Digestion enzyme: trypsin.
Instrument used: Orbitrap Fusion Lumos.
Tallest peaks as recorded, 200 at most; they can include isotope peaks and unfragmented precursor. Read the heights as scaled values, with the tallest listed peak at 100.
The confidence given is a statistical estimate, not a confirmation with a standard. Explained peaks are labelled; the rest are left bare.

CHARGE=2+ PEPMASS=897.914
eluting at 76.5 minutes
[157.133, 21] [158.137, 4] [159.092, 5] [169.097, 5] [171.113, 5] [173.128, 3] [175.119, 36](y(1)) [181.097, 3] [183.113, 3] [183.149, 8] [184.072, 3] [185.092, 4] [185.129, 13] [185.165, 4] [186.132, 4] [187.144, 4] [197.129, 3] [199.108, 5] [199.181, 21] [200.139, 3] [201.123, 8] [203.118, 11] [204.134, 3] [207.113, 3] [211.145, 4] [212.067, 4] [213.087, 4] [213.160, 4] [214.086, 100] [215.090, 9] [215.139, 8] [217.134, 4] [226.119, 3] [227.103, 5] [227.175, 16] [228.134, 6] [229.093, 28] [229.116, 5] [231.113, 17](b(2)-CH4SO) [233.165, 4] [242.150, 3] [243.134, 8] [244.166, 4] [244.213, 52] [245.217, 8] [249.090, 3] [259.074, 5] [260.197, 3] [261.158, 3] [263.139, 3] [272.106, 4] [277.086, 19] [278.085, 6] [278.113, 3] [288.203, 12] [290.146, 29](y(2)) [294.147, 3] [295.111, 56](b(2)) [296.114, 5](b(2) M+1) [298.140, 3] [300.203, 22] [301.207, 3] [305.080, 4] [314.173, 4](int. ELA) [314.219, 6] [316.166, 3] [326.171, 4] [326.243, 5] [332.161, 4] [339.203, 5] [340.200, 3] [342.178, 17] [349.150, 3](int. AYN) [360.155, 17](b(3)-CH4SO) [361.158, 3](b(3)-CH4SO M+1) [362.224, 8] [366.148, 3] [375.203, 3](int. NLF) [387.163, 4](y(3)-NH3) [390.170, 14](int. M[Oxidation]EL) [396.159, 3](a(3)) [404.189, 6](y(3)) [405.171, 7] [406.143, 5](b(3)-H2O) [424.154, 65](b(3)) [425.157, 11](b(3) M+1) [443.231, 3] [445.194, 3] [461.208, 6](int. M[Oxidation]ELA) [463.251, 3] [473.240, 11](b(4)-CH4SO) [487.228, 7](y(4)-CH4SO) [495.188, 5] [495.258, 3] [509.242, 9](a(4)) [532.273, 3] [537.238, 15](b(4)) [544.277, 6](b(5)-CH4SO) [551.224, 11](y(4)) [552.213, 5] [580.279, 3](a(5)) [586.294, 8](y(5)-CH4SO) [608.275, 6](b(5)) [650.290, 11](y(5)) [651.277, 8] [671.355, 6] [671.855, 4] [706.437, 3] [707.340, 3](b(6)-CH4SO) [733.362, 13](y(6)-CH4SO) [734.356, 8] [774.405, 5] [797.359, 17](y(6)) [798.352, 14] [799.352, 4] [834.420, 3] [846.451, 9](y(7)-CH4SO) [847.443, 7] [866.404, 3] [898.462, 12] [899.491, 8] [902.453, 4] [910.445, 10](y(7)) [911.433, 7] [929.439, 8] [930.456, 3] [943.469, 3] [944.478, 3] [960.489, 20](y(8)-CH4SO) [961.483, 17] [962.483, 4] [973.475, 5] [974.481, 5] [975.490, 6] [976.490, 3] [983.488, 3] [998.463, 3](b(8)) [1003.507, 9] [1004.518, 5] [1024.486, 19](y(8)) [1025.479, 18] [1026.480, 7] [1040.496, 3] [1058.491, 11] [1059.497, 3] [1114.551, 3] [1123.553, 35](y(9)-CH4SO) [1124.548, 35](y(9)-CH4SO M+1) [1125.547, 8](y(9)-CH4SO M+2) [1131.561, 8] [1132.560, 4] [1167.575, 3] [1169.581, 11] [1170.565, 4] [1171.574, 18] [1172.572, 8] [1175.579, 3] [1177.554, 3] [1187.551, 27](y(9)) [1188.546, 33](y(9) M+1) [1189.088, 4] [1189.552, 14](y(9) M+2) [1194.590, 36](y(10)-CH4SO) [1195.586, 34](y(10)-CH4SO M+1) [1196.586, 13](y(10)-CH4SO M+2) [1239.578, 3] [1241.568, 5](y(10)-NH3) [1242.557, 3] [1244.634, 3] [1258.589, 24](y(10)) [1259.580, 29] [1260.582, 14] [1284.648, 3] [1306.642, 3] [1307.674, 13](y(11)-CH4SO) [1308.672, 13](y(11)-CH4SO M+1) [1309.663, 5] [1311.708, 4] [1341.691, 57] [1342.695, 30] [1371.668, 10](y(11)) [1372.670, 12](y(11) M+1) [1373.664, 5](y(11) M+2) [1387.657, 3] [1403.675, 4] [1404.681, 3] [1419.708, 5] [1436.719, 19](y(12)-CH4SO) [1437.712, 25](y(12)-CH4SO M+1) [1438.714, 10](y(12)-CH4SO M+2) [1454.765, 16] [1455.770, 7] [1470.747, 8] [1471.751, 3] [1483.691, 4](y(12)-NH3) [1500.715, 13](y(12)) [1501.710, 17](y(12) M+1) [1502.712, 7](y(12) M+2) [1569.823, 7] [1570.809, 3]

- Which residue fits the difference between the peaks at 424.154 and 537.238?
  The gap equals 113.084 and corresponds to leucine or isoleucine (L/I), which has a residue mass of 113.084.

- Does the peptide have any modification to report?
  Yes. Modification list: oxidation on M2 and oxidation on M11.

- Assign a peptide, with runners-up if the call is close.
    FM[Oxidation]ELAYNLFVM[Oxidation]NDR (confident, 99%)

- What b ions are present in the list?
  b2, b3, b4, b5 and b8.

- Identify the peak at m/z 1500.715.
  The peak at m/z 1500.715 is the ion y(12), which here means the last 12 residues (ELAYNLFVMNDR), charge 1+.